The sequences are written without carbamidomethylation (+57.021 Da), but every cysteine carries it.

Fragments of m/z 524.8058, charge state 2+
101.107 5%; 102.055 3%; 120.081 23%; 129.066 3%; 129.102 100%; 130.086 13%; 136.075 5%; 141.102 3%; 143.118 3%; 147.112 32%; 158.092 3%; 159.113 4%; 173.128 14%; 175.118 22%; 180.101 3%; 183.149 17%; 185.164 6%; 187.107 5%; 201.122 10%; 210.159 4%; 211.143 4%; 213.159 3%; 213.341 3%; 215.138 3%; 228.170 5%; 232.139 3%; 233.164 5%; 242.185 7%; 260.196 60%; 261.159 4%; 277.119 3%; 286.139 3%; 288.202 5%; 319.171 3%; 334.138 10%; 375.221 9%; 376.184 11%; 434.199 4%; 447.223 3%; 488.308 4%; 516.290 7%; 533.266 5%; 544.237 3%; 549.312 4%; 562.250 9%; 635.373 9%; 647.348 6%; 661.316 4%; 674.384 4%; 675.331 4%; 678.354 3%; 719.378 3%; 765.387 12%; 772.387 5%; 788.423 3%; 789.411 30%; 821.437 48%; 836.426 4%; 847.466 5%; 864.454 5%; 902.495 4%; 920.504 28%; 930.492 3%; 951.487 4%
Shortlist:
1) KVGEFLDLK (0.99)
Formula: C49H81N11O14
Bond coverage: 7 of 8
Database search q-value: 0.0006
From protein: Uncharacterized protein (AWC38_SpisGene4534, A0A2B4SQ90)
Residues: 213-221
Taxon: Stylophora pistillata
Specificity: one end was not made by the enzyme
Residues whose order the peaks leave open: G3-E4
Assigned peaks: 147.112 [y1]; 260.196 [y2]; 375.221 [y3]; 488.308 [y4]; 635.373 [y5]; 821.437 [y7]; 920.504 [y8]; 228.170 [b2]; 674.384 [b6]; 789.411 [b7]; 902.495 [b8]; 129.102 [y1-H2O]; 130.086 [y1-NH3]; 242.185 [y2-H2O]; 210.159 [b2-H2O]; 211.143 [b2-NH3]; 772.387 [b7-NH3]; 101.107 [a1]; 516.290 [prec-NH3^2]; 233.164 [FL-CO internal]; 261.159 [FL internal]; 277.119 [EF internal]; 286.139 [VGE internal]; 334.138 [GEF internal]; 376.184 [FLD internal]; 447.223 [GEFL internal]; 102.055 [imm. E]; 120.081 [imm. F]

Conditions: Origin (species): Stylophora pistillata. Experimental condition: material: skeleton (cleaned skeletal powder); treatment: BS3 cross-linking; extract: EDTA-insoluble skeletal organic matrix. The protease here was trypsin. Acquired on Q Exactive HF.